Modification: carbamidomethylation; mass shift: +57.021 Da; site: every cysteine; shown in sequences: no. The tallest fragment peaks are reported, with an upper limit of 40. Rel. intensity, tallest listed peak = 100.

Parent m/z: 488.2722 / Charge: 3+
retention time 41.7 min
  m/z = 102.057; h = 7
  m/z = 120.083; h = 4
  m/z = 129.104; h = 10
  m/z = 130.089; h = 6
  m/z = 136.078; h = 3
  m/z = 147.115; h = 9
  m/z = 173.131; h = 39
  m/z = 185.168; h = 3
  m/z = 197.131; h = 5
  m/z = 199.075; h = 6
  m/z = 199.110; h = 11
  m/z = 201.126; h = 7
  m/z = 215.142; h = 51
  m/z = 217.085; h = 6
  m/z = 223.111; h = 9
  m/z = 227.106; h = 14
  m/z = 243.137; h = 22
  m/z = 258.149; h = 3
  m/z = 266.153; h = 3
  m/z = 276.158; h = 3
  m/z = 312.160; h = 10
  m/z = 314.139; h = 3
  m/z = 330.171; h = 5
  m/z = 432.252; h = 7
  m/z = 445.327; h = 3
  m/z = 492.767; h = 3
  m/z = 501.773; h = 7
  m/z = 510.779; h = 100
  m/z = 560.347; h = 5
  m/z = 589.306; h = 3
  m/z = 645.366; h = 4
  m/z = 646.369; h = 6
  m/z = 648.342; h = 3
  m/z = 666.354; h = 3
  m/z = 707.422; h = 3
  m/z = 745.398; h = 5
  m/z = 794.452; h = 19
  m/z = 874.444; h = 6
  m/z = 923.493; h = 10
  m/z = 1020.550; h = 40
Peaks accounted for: y1 +K (147.115), y2 +E (276.158), y4 +GV (432.252), y5 +K (560.347), y6 +F (707.422), y7 +S (794.452), y8 +E (923.493), y9 +P (1020.550), y9(2+) (510.779), b2 +LE (243.137), b3 +S (330.171), y1-H2O (129.104), y1-NH3 (130.089), y2-H2O (258.149), y9-H2O(2+) (501.773), y12-H2O(2+) (666.354), b3-H2O (312.160), a2 (215.142), internal-SI-CO (173.131), internal-ES-H2O (199.075), internal-PE-CO (199.110), internal-SI (201.126), internal-ES (217.085), internal-PE (227.106), internal-PES (314.139), internal-PESFK (589.306), immonium E (102.057), immonium F (120.083)
Peptide: LESIPESFKGVEK (prob. 0.99)
Theoretical neutral mass: 1461.7715 Da
Neutral mass: 1461.795 Da

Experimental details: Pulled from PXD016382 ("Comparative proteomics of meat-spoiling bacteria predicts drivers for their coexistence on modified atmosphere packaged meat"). Sample details: material: bacterial cells; medium: meat simulation medium; time: exponential growth phase. Digest: trypsin. Instrument used: Q Exactive HF-X. Fragmentation used: HCD.